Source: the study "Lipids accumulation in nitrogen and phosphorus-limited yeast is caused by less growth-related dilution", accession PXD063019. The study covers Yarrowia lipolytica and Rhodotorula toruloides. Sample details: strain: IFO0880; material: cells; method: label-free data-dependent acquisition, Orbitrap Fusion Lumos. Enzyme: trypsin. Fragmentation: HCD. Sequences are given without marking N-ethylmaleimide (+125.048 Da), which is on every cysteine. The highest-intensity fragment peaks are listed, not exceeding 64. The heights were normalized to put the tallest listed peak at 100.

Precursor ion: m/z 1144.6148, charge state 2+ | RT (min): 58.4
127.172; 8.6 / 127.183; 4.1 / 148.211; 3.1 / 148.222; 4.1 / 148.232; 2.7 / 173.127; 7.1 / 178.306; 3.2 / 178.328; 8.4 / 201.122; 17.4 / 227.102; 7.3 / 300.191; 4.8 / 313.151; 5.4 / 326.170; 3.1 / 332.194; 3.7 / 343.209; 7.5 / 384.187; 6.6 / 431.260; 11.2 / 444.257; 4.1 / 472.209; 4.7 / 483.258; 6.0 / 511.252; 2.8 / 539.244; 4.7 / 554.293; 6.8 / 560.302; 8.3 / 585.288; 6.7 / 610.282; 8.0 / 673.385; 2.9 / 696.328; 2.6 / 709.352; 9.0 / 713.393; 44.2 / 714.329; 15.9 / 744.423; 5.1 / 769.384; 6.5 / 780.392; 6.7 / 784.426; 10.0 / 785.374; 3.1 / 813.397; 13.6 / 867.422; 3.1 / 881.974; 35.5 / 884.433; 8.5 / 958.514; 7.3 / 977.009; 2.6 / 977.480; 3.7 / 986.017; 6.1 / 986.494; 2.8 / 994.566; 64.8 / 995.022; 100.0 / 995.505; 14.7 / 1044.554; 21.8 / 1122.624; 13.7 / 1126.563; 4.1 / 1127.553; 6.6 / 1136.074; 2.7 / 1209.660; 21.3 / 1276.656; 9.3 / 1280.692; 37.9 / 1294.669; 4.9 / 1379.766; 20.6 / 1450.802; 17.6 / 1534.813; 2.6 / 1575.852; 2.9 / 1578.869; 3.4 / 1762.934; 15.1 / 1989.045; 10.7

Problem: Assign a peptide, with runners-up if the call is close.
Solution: TVVPEPSQAVASQPLAPATTPAR
Confidence: 0.99

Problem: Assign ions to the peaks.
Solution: a2 at 173.13; b2 at 201.12; PE internal at 227.10; b3 at 300.19; PSQ internal at 313.15; VPE internal at 326.17; y3 at 343.21; PSQA internal at 384.19; y4 at 444.26; PSQAV internal at 483.26; PEPSQ internal at 539.24; PSQAVA internal at 554.29; PEPSQA internal at 610.28; y7 at 713.39; y8 at 784.43; y18 2+ at 881.97; y20-H2O 2+ at 986.02; y20-NH3 2+ at 986.49; y10 at 994.57; y20 2+ at 995.02; y21 2+ at 1044.55; y11 at 1122.62; y12 at 1209.66; b13-H2O at 1276.66; y13 at 1280.69; b13 at 1294.67; y14 at 1379.77; y15 at 1450.80; b16 at 1575.85; y16 at 1578.87; y18 at 1762.93; y20 at 1989.05

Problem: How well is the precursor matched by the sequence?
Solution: We calculate m/z 1144.6159, so the error is -0.9 ppm.

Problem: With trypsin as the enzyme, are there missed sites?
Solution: No missed sites.